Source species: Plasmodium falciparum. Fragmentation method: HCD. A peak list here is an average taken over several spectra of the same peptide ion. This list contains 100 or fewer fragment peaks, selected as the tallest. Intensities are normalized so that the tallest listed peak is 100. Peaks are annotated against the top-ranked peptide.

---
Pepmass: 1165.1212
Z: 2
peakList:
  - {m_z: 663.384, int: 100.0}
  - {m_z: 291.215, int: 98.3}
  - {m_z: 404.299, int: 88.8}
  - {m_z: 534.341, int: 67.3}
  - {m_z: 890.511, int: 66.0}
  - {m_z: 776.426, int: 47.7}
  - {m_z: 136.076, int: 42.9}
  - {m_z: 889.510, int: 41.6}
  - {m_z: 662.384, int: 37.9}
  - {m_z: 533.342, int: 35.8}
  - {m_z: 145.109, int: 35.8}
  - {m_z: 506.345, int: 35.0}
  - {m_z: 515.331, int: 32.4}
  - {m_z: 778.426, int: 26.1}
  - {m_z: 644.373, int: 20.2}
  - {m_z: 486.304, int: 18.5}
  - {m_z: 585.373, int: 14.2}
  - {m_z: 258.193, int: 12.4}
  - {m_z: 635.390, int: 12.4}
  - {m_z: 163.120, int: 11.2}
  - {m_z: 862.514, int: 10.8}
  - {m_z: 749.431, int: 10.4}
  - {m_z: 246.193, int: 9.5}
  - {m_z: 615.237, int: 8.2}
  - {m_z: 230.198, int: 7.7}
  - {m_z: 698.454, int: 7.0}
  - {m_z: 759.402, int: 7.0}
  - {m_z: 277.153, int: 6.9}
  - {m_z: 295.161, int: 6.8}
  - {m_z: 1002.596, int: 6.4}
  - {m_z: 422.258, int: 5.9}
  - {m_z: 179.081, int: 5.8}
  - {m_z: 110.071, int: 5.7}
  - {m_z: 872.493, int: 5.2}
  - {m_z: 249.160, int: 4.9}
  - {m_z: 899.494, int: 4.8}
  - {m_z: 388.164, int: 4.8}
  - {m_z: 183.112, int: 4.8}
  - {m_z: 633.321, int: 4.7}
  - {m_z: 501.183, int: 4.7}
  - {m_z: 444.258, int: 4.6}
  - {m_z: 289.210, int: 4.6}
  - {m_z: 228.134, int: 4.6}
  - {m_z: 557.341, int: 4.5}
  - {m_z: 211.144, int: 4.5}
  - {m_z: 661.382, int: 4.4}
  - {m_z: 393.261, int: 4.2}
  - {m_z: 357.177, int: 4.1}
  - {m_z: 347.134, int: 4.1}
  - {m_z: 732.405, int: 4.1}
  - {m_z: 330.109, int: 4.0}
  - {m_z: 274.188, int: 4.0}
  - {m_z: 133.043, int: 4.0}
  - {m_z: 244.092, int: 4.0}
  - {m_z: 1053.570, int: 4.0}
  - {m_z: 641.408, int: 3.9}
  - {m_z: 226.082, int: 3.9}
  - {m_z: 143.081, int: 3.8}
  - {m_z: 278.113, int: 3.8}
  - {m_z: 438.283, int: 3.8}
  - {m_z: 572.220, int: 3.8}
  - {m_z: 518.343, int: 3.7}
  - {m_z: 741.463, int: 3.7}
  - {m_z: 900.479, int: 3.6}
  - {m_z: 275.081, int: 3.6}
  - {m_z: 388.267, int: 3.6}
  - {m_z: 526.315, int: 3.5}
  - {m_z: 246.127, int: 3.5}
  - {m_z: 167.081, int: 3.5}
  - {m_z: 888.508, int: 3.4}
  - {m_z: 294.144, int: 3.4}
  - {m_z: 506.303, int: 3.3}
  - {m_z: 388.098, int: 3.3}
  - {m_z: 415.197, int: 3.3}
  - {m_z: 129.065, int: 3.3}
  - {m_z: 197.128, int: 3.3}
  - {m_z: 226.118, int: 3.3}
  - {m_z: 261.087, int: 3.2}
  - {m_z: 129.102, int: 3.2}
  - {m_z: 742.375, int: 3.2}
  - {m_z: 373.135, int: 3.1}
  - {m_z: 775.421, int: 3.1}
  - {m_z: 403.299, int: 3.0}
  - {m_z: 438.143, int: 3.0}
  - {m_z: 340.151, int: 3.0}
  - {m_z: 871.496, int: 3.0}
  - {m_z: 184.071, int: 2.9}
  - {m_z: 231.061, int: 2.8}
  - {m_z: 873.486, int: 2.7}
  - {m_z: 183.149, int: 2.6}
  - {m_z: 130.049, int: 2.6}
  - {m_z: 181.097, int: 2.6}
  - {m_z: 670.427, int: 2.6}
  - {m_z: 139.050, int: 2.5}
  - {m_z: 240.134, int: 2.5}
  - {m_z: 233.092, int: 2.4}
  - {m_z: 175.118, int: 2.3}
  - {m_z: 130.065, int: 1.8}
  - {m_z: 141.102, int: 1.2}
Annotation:
mz,ion
133.04,Imm-C(cam)
136.08,Imm-Y
145.11,cleaved tag
226.08,int EN-18
228.13,int NL
230.20,a1
244.09,int EN
249.16,int YL-28
258.19,b1
274.19,y1-17
275.08,int NC[Carbamidomethyl]
277.15,int YL
278.11,int YN
291.22,y1
357.18,int LEN
373.14,int NEE
388.16,int NC[Carbamidomethyl]I
393.26,a2
404.30,y2
438.14,int YNC[Carbamidomethyl]
506.35,a3
515.33,y3-18
533.34,y3
534.34,b3
635.39,a4
644.37,y4-18
662.38,y4
663.38,b4
776.43,y5
862.51,a6
871.50,y6-18
872.49,b6-18
873.49,b6-17
889.51,y6
890.51,b6
1002.60,y7
1053.57,b7
Best match: [iTRAQ4plex]-IYLENLYNC[Carbamidomethyl]ILNEEIK[iTRAQ4plex]
Confidence in the match: very strong
Mods: an iTRAQ 4-plex tag on the N-terminus, carbamidomethylation on C9 and an iTRAQ 4-plex tag on K16
Molecular formula: C100[13C]6H169N23[15N]2O31S
Calculated mass: 2328.2279 Da
Bond coverage: 12 of 15